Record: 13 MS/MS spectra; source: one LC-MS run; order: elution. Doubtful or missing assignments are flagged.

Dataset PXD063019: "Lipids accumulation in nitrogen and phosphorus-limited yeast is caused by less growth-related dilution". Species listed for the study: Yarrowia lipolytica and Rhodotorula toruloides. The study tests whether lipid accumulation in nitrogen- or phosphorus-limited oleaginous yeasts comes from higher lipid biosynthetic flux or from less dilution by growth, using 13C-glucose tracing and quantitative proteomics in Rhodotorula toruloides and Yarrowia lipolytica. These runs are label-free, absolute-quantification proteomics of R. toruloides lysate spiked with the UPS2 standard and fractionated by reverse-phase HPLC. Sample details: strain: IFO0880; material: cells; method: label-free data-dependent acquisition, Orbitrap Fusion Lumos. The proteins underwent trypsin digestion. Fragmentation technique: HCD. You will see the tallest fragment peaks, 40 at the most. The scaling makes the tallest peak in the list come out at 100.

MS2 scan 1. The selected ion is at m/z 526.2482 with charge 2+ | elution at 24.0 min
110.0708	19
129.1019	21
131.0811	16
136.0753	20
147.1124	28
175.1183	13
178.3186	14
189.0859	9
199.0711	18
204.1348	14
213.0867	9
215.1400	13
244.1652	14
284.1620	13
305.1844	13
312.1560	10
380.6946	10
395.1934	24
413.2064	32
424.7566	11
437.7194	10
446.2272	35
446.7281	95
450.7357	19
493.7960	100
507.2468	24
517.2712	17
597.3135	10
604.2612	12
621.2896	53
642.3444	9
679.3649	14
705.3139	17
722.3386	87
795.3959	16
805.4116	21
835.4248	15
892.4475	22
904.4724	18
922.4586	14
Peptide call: ESITNSDTGK [near certain]
Calculated mass: 1050.4829 Da; Error: -1.0 ppm; Order not shown by the fragments: S6-D7
Peak identities: 147.1124 is y1+; 204.1348 is y2+; 305.1844 is y3+; 507.2468 is y5+; 621.2896 is y6+; 722.3386 is y7+; 835.4248 is y8+; 922.4586 is y9+; 129.1019 is y1-H2O+; 604.2612 is y6-NH3+; 705.3139 is y7-NH3+; 199.0711 is b2-H2O+; 312.1560 is b3-H2O+; 413.2064 is b4-H2O+; 189.0859 is a2+

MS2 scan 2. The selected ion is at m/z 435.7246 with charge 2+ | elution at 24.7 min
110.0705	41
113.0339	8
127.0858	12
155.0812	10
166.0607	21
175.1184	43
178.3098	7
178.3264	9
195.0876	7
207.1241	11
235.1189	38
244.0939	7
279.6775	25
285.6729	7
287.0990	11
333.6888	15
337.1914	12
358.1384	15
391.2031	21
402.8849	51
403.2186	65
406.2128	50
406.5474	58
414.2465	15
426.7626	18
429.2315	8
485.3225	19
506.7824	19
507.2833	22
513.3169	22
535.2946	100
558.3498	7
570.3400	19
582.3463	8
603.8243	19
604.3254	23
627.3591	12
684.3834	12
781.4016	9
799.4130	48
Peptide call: RGISVGGGD(-h2o)A [very likely]
Calculated mass: 869.4355 Da; Error: -1.0 ppm; Order not shown by the fragments: R1-S4
Peak identities: 244.0939 is y3+; 358.1384 is y5+; 414.2465 is b4+; 513.3169 is b5+; 570.3400 is b6+; 285.6729 is b6++; 627.3591 is b7+; 684.3834 is b8+; 781.4016 is b9+; 391.2031 is b9++; 333.6888 is b8-H2O++; 485.3225 is a5+

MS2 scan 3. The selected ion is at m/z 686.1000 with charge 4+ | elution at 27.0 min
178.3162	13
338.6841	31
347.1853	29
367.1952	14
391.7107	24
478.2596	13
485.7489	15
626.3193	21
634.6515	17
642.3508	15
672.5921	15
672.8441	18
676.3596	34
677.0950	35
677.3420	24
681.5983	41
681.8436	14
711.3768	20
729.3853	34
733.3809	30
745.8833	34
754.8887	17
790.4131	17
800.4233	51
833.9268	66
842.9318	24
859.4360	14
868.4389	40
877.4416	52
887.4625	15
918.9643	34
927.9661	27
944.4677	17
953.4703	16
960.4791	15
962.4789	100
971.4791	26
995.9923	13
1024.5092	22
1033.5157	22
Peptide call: RPSTLSSASTSSATRPPPS(-h2o)SAGPTTTTR [toss-up]; alternatively RPSTLSSASTSSATRPPPSS(-h2o)AGPTTTTR [toss-up]
Peak identities (first sequence): 478.2596 is y4+; 676.3596 is y6+; 338.6841 is y6++; 733.3809 is y7+; 367.1952 is y7++; 960.4791 is y10+; 626.3193 is y13++; 754.8887 is y15++; 790.4131 is y16++; 833.9268 is y17++; 877.4416 is y18++; 927.9661 is y19++; 971.4791 is y20++; 642.3508 is b6+; 729.3853 is b7+; 800.4233 is b8+; 887.4625 is b9+; 745.8833 is b15++; 842.9318 is b17++; 1033.5157 is b22++; 868.4389 is y18-H2O++; 918.9643 is y19-H2O++; 962.4789 is y20-H2O++; 711.3768 is b7-H2O+; 391.7107 is b8-H2O++; 485.7489 is b10-H2O++; 995.9923 is b21-H2O++; 1024.5092 is b22-H2O++; 681.5983 is precursor-H2O++++; 681.8436 is precursor-NH3++++

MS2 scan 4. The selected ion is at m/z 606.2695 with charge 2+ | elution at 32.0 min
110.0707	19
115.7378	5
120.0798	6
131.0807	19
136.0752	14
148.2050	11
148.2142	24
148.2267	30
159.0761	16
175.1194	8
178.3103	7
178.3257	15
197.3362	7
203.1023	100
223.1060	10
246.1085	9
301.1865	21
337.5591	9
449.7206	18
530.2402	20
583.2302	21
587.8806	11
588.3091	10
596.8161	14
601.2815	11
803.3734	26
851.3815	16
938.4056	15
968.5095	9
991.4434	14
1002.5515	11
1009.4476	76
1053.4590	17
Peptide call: SASYASSHFAPS [likely]
Peak identities: 203.1023 is y2+; 803.3734 is y8+; 1053.4590 is y10+; 159.0761 is b2+; 246.1085 is b3+; 938.4056 is b9+; 1009.4476 is b10+; 991.4434 is b10-H2O+; 131.0807 is a2+; 110.0707 is imm(H); 120.0798 is imm(F); 136.0752 is imm(Y)

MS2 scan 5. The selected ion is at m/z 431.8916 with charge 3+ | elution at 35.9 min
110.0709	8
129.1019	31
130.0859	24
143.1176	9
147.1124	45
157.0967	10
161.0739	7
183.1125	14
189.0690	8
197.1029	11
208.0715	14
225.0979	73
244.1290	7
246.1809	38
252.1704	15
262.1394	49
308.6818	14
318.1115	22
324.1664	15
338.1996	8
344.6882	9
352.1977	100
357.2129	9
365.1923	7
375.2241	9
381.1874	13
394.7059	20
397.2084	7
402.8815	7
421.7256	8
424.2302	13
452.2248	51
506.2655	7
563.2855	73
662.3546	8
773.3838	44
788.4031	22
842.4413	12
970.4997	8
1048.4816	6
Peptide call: SHVGAPT(-h2o)VGMEVK [very likely]
Calculated mass: 1292.6547 Da; Error: -1.3 ppm; Order not shown by the fragments: P6-T7
Peak identities: 147.1124 is y1+; 246.1809 is y2+; 375.2241 is y3+; 506.2655 is y4+; 563.2855 is y5+; 662.3546 is y6+; 842.4413 is y8+; 421.7256 is y8++; 970.4997 is y10+; 402.8815 is y12+++; 225.0979 is b2+; 324.1664 is b3+; 381.1874 is b4+; 452.2248 is b5+; 788.4031 is b9+; 394.7059 is b9++; 1048.4816 is b11+; 129.1019 is y1-H2O+; 130.0859 is y1-NH3+; 357.2129 is y3-H2O+; 197.1029 is a2+; 424.2302 is a5+; 157.0967 is int VG; 161.0739 is int GM-CO; 183.1125 is int T(-h2o)V; 189.0690 is int GM; 318.1115 is int GME; 365.1923 is int HVGA; 110.0709 is imm(H)

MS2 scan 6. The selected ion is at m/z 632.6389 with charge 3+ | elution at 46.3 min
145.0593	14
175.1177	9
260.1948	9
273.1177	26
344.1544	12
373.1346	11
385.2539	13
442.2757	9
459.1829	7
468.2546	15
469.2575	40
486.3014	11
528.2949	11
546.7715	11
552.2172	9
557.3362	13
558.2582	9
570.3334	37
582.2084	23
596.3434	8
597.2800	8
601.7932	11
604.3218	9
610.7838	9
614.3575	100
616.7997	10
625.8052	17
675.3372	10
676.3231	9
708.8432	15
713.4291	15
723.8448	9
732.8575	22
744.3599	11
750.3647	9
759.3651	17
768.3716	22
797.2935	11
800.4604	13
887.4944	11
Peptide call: SGQADVSATPASSVGATPLR and an aluminium ion in place of three protons (+23.958 Da), position not fixed by the fragments [very likely]
Peak identities: 175.1177 is y1+; 385.2539 is y3+; 486.3014 is y4+; 557.3362 is y5+; 614.3575 is y6+; 713.4291 is y7+; 800.4604 is y8+; 887.4944 is y9+; 528.2949 is y11++; 145.0593 is b2+; 273.1177 is b3+; 344.1544 is b4+; 582.2084 is b6+; 596.3434 is y6-H2O+; 768.3716 is y16-NH3++

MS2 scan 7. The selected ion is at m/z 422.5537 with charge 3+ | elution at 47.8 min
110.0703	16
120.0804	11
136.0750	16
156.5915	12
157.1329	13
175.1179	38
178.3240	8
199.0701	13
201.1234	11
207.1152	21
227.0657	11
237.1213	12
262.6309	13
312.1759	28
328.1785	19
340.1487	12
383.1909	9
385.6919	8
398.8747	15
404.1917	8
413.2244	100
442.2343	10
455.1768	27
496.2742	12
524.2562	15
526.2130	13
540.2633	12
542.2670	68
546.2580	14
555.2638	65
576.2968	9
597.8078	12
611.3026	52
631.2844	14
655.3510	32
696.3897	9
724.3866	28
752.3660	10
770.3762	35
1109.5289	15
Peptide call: ALT(-h2o)DLDLETHR [toss-up]; alternatively ALTD(-h2o)LDLETHR [toss-up]
Peak identities (first sequence): 175.1179 is y1+; 312.1759 is y2+; 156.5915 is y2++; 413.2244 is y3+; 207.1152 is y3++; 542.2670 is y4+; 655.3510 is y5+; 328.1785 is y5++; 770.3762 is y6+; 385.6919 is y6++; 442.2343 is y7++; 597.8078 is y10++; 398.8747 is y10+++; 383.1909 is b4+; 496.2742 is b5+; 611.3026 is b6+; 724.3866 is b7+; 524.2562 is y4-H2O+; 262.6309 is y4-H2O++; 752.3660 is y6-H2O+; 157.1329 is a2+; 696.3897 is a7+; 199.0701 is int T(-h2o)D; 110.0703 is imm(H)

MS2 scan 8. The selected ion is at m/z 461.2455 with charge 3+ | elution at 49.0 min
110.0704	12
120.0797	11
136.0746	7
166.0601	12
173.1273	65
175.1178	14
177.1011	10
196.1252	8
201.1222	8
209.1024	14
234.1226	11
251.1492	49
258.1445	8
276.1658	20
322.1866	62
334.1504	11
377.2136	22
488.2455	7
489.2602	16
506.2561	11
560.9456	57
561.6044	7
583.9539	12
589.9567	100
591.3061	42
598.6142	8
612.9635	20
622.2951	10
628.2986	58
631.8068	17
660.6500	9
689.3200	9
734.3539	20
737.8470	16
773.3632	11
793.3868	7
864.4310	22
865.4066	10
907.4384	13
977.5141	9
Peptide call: unassigned

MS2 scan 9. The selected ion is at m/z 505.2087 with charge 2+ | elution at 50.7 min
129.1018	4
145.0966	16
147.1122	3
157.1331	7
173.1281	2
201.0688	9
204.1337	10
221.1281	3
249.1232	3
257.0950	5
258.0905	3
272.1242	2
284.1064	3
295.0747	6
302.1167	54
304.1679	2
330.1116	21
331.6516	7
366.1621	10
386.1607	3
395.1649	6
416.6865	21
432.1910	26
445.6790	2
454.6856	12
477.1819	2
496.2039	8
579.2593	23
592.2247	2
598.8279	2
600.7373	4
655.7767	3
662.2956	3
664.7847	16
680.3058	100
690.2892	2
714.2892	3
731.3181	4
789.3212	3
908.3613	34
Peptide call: TC(nem)TFC(nem)GK [near certain]
Calculated mass: 1008.4045 Da; Error: -1.6 ppm; Order not shown by the fragments: none
Peak identities: 147.1122 is y1+; 204.1337 is y2+; 432.1910 is y3+; 579.2593 is y4+; 680.3058 is y5+; 908.3613 is y6+; 454.6856 is y6++; 330.1116 is b2+; 129.1018 is y1-H2O+; 662.2956 is y5-H2O+; 331.6516 is y5-H2O++; 445.6790 is y6-H2O++; 302.1167 is a2+; 496.2039 is precursor-H2O++; 221.1281 is int TF-CO; 249.1232 is int TF; 477.1819 is int C(nem)TF

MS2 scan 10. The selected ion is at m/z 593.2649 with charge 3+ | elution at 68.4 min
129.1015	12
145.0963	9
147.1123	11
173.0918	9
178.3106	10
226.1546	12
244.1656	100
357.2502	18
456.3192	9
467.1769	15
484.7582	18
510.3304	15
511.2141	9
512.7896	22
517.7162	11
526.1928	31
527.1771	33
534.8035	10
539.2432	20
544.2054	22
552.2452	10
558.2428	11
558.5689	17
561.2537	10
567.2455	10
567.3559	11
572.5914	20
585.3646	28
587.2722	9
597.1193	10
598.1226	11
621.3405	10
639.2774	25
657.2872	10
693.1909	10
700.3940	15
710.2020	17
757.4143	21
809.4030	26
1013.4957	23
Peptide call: QGENDIPGLTDEVLPK plus an iron(III) ion in place of three protons (+52.911 Da), site not determined [very likely]
Peak identities: 147.1123 is y1+; 244.1656 is y2+; 357.2502 is y3+; 456.3192 is y4+; 585.3646 is y5+; 700.3940 is y6+; 534.8035 is y10++; 597.1193 is b5+; 710.2020 is b6+; 129.1015 is y1-H2O+; 226.1546 is y2-H2O+; 567.3559 is y5-H2O+; 587.2722 is precursor-H2O+++

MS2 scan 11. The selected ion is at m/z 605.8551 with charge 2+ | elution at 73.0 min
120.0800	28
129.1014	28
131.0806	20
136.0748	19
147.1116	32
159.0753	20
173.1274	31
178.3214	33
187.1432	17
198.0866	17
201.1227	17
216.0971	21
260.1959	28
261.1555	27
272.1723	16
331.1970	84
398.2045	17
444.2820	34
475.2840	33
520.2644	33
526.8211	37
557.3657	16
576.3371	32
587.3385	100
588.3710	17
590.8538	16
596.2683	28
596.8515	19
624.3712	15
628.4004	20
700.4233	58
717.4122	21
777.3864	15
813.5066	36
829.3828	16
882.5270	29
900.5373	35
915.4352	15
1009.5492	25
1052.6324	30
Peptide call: SAGLS(-h2o)LLPTELK [very likely]
Calculated mass: 1209.6969 Da; Error: -1.0 ppm; Order not shown by the fragments: S1-A2, P8-E10
Peak identities: 147.1116 is y1+; 260.1959 is y2+; 587.3385 is y5+; 700.4233 is y6+; 813.5066 is y7+; 882.5270 is y8+; 1052.6324 is y10+; 526.8211 is y10++; 159.0753 is b2+; 216.0971 is b3+; 398.2045 is b5+; 624.3712 is b7+; 129.1014 is y1-H2O+; 198.0866 is b3-H2O+; 131.0806 is a2+; 596.8515 is precursor-H2O++

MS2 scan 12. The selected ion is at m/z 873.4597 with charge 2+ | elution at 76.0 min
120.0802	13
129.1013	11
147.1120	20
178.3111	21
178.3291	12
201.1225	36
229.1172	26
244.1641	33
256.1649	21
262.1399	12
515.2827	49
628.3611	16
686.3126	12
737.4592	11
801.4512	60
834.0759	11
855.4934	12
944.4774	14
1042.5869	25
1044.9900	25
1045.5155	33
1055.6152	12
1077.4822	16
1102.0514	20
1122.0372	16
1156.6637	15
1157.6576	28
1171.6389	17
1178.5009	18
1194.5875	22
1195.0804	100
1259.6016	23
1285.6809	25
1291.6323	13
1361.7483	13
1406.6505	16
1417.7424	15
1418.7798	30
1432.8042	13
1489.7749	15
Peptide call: EAIFNELQPM(ox)VTIPK [very likely]
Calculated mass: 1744.9070 Da; Error: -1.2 ppm; Order not shown by the fragments: E1-F4, L7-Q8, P9-I13
Peak identities: 147.1120 is y1+; 244.1641 is y2+; 801.4512 is y7+; 1042.5869 is y9+; 1171.6389 is y10+; 1285.6809 is y11+; 129.1013 is y1-H2O+; 686.3126 is b6-H2O+; 120.0802 is imm(F)

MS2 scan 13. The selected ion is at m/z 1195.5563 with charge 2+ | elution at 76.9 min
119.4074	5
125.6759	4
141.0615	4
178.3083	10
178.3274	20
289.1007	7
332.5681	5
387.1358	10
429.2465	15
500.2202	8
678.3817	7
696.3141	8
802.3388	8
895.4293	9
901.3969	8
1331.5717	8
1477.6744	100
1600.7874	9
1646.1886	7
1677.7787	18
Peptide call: C(nem)SAINVSIPEEGEEEGVFVEK [very likely]
Calculated mass: 2389.0995 Da; Error: -0.6 ppm; Order not shown by the fragments: C1-A3, N5-V6, S7-I8, P9-E15, G16-K21
Peak identities: 678.3817 is y6+; 1477.6744 is y13+; 1677.7787 is y15+; 387.1358 is b3+; 500.2202 is b4+; 696.3141 is b6-NH3+; 895.4293 is b8-H2O+